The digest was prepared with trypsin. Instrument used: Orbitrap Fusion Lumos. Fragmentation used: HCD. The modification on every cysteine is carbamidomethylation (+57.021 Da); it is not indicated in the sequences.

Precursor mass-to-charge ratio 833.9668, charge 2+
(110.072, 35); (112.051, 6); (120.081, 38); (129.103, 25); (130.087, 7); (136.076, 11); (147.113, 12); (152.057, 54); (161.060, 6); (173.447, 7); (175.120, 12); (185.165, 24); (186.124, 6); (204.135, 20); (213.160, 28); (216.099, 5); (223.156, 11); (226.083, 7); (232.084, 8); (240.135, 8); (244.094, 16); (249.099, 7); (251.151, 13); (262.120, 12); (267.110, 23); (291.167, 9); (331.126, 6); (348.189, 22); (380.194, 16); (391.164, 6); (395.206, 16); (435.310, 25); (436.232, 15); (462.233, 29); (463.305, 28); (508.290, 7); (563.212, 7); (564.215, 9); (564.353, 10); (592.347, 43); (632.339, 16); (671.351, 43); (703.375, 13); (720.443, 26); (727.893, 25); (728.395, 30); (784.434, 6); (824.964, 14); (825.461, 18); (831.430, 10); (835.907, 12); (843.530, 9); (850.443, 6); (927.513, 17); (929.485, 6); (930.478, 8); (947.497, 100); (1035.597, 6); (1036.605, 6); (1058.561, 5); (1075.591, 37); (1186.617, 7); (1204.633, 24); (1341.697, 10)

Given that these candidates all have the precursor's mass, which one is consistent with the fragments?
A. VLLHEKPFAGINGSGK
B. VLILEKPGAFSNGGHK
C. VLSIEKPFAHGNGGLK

Best fit: A

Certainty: firm
What each peak is: y10 = 947.50, y13++ = 671.35, b5 = 592.35, Imm-F = 120.08, y11 = 1075.59, Imm-H = 110.07, y14++ M+1 = 728.40, y5 = 462.23, b2 = 213.16, b4 = 463.31, b6 = 720.44, y1-H2O = 129.10, y14++ = 727.89, a4 = 435.31, a2 = 185.17, y12 = 1204.63, internal HE = 267.11, y4 = 348.19, y2 = 204.14, parent-NH3++ = 825.46, internal LHE = 380.19, y7 = 632.34, internal HEK = 395.21, parent-H2O++ = 824.96, y8 = 703.38, internal LH = 251.15, y1 = 147.11, internal LH-CO = 223.16, y13 = 1341.70, a5 = 564.35, y3 = 291.17, y10-NH3 = 930.48, y12-H2O = 1186.62, internal LHEK = 508.29, internal HE-H2O = 249.10, y1-NH3 = 130.09, y9 = 850.44, y2-H2O = 186.12, b9 M+1 = 1036.61, b9 = 1035.60, y10-H2O = 929.49, y15++ = 784.43, y11-NH3 = 1058.56